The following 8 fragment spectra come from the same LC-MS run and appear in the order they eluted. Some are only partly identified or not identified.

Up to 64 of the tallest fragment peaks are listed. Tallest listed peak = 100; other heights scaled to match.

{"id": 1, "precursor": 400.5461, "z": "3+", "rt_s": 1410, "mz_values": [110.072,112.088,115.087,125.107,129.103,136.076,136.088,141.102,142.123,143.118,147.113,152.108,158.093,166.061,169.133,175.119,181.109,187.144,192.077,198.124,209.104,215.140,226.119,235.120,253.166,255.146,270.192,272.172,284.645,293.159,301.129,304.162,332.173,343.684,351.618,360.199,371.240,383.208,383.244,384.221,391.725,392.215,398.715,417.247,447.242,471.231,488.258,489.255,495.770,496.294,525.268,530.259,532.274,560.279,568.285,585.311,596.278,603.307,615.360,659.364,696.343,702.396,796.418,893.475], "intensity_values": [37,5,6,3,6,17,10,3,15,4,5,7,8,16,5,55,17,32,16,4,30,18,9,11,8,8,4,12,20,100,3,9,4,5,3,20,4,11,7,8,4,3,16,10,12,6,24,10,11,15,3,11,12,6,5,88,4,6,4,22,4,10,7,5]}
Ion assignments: y1 (175.119), y5 (659.364), y6 (796.418), y6(2+) (398.715), y7 (893.475), y7(2+) (447.242), y8(2+) (495.770), b2 (209.104), y1-NH3 (158.093), a2 (181.109), int(HPP) (332.173), immonium H (110.072), immonium R-NH3 (112.088), immonium Y (136.076)
Putative peptide: AHPPHYIAHR at M+1 99%
Modifications: none; Calculated mass: 1197.6156 Da; Precursor neutral mass: 1198.616 Da (M+1 peak)

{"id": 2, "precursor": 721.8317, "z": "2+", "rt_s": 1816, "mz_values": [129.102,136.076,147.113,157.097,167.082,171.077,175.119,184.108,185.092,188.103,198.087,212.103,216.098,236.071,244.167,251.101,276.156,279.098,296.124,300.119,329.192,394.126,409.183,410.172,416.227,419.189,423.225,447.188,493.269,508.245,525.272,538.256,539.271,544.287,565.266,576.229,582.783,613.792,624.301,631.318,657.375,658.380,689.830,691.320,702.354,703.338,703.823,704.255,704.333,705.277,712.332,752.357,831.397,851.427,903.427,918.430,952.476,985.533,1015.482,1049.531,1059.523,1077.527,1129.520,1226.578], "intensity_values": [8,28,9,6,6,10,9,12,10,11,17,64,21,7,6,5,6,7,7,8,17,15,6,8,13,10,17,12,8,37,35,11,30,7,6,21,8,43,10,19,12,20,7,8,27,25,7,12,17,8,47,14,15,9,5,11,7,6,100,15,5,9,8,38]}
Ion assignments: y1 (175.119), y3 (329.192), y4 (416.227), y5 (544.287), y6 (631.318), y7 (702.354), y8 (831.397), y9 (918.430), y10 (1015.482), y10(2+) (508.245), y11 (1129.520), y11(2+) (565.266), y12 (1226.578), y12(2+) (613.792), b2 (216.098), b2-H2O (198.087), b3-NH3 (296.124), b4-H2O (409.183), b4-NH3 (410.172), a2 (188.103), precursor-H2O(2+) (712.332), int(SP-CO) (157.097), int(SP-H2O) (167.082), int(PN-CO) (184.108), int(SP) (185.092), int(PN) (212.103)
Putative peptide: QSPNPSEASQSPGR at M+1 90%
Modifications: none; Calculated mass: 1440.6593 Da; Precursor neutral mass: 1441.649 Da (M+1 peak)

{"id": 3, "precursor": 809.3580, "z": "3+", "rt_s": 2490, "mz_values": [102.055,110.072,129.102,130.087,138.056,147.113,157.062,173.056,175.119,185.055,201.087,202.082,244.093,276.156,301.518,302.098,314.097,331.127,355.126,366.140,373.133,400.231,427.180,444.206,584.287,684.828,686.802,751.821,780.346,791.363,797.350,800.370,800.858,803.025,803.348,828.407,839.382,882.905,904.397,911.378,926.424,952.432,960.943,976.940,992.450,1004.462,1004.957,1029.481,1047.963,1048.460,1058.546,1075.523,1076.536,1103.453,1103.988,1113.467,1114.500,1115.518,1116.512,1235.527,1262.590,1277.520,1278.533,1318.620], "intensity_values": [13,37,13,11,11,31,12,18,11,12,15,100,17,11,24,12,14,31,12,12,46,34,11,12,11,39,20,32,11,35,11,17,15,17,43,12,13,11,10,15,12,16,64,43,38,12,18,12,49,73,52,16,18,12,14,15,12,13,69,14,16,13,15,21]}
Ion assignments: y1 (147.113), y2 (276.156), y9 (992.450), y11 (1235.527), y12(2+) (686.802), y17(2+) (960.943), y18(2+) (1004.462), y19(2+) (1047.963), b2 (202.082), b3 (331.127), b8(2+) (427.180), b17(2+) (911.378), y1-H2O (129.102), y1-NH3 (130.087), y17-NH3(2+) (952.432), y20-NH3(2+) (1103.988), b2-NH3 (185.055), b3-NH3 (314.097), precursor-H2O(3+) (803.025), precursor-NH3(3+) (803.348), int(DSQL) (444.206), immonium E (102.055), immonium H (110.072), y18(2+) M+1 (1004.957), y19(2+) M+1 (1048.460)
Putative peptide: SNESSPNHSLHNEGTDDSQLEK at M+1 99%
Modifications: none; Calculated mass: 2424.0426 Da; Precursor neutral mass: 2425.052 Da (M+1 peak)

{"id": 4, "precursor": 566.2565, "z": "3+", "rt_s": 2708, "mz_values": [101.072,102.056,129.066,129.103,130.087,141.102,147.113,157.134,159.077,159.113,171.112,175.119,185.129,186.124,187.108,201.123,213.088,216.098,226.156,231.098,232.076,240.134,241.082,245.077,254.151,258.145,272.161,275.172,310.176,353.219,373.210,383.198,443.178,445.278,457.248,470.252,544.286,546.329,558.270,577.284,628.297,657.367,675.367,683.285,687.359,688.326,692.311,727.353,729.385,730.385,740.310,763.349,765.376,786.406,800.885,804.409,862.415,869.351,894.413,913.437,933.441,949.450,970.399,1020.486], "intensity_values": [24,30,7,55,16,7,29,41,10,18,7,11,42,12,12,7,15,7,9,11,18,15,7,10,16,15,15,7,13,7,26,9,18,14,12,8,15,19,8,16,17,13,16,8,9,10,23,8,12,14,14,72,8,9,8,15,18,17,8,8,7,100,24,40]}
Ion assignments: y1 (147.113), y2 (310.176), y5 (740.310), y6 (869.351), y7 (970.399), b2 (186.124), b6 (628.297), y1-H2O (129.103), y1-NH3 (130.087), immonium E (102.056)
Putative peptide: GKPDTEVTEDEE[Carbamidomethyl]YK 15%; or GKPDTEVTEDE[Carbamidomethyl]EYK 15%; or GKPDTEVTED[Carbamidomethyl]EEYK 5%; or GKPDTEVTE[Carbamidomethyl]DEEYK 5%
Precursor neutral mass: 1695.748 Da

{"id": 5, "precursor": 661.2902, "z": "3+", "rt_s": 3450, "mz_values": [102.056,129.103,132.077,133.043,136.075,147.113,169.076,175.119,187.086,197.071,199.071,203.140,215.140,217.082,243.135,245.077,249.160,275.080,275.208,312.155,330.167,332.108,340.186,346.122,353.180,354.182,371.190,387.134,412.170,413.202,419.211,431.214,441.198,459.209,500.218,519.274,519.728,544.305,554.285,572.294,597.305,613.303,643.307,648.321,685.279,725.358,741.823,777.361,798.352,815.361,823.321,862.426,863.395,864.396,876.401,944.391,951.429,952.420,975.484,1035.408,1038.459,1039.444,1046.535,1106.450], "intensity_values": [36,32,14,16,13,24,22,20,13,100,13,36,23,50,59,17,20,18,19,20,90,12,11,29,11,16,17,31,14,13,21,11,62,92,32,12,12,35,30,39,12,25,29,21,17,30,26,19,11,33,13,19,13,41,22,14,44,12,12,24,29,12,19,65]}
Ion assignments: -
Putative peptide: not identified
Precursor neutral mass: 1980.849 Da

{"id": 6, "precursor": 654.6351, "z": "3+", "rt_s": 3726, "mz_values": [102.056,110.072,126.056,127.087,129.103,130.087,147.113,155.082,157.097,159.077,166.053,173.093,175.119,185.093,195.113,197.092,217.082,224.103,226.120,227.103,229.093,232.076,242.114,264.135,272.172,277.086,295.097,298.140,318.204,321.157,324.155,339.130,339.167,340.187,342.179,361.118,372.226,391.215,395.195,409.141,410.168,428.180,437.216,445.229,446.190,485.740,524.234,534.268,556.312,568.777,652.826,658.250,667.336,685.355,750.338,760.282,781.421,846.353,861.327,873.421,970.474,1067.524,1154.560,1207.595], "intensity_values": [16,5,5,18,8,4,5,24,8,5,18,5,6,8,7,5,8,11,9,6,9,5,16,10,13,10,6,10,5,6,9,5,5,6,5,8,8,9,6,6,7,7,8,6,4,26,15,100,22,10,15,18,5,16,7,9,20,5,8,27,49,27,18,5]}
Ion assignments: y1 (147.113), y4 (372.226), y6 (556.312), y8 (781.421), y8(2+) (391.215), y12 (1207.595), y13(2+) (652.826), b2 (232.076), b3 (361.118), b6 (658.250), y1-H2O (129.103), y1-NH3 (130.087), y7-NH3 (667.336), immonium E (102.056)
Putative peptide: C[Carbamidomethyl]AEPAEPPEAEPQPSPAGK 90%
Modifications: carbamidomethylation on C1; Calculated mass: 1960.8837 Da; Error: -0.1 ppm; Precursor neutral mass: 1960.883 Da

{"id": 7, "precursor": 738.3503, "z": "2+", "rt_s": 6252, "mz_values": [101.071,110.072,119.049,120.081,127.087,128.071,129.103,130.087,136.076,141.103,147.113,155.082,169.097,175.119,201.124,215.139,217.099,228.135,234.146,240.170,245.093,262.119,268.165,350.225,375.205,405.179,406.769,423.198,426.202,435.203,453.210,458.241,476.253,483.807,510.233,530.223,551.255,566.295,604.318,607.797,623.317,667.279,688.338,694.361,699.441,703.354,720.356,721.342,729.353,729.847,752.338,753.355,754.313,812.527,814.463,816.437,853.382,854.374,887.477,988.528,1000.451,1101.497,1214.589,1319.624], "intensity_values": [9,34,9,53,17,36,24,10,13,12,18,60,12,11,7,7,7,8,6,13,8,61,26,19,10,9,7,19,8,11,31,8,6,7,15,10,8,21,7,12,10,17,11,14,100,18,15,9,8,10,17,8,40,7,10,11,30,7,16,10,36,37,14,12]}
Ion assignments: y1 (147.113), y5 (530.223), y6 (667.279), y7 (754.313), y8 (853.382), y9 (1000.451), y10 (1101.497), y10(2+) (551.255), y11 (1214.589), y11(2+) (607.797), b2 (262.119), b3 (375.205), b4 (476.253), b5 (623.317), y1-H2O (129.103), y1-NH3 (130.087), b2-NH3 (245.093), b4-H2O (458.241), precursor-H2O(2+) (729.353), precursor-NH3(2+) (729.847), immonium H (110.072), immonium F (120.081)
Putative peptide: FNLTFVSHD[Dehydrated]GNDK 45%; or FNLTFVSHDGND[Dehydrated]K 40%
Precursor neutral mass: 1474.686 Da

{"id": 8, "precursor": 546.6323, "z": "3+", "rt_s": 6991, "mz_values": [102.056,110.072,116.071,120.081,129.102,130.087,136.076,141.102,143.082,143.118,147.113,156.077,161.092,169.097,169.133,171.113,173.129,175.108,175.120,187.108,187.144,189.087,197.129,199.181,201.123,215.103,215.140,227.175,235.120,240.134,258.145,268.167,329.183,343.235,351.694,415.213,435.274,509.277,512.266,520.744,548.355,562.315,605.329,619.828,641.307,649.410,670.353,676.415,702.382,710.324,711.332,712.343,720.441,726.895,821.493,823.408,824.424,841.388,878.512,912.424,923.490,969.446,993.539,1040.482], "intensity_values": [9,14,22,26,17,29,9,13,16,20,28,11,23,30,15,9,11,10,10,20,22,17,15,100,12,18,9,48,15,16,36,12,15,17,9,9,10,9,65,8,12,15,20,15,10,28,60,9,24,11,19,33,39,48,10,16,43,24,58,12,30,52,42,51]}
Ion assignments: y1 (147.113), y3 (415.213), y4 (512.266), y5 (641.307), y6 (712.343), y7 (841.388), y8 (912.424), y9 (969.446), y10 (1040.482), y10(2+) (520.744), b2 (227.175), y1-H2O (129.102), y1-NH3 (130.087), a2 (199.181), int(ISG-H2O) (240.134), int(ISG) (258.145), int(SGIA) (329.183), immonium E (102.056), immonium H (110.072)
Putative peptide: LLISGIAGAEAEPHMK at M+1 99%
Modifications: none; Calculated mass: 1635.8654 Da; Precursor neutral mass: 1636.875 Da (M+1 peak)

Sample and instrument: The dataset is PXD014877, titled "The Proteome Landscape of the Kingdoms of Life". A survey of the proteomes of about 100 taxonomically diverse organisms from all kingdoms of life (bacteria, archaea, protists, fungi, plants, animals), measured with one standardized workflow using a microstructured chromatography column. Eukaryotic digests were split into 8 high-pH reversed-phase fractions, while prokaryotes were measured as single runs. The data are used to compare proteome composition across species and to train peptide property prediction. Sample details: organism: Gallus gallus; fraction: high-pH fraction 7. The peptides come from proteins digested with trypsin. Instrument: Q Exactive, HCD.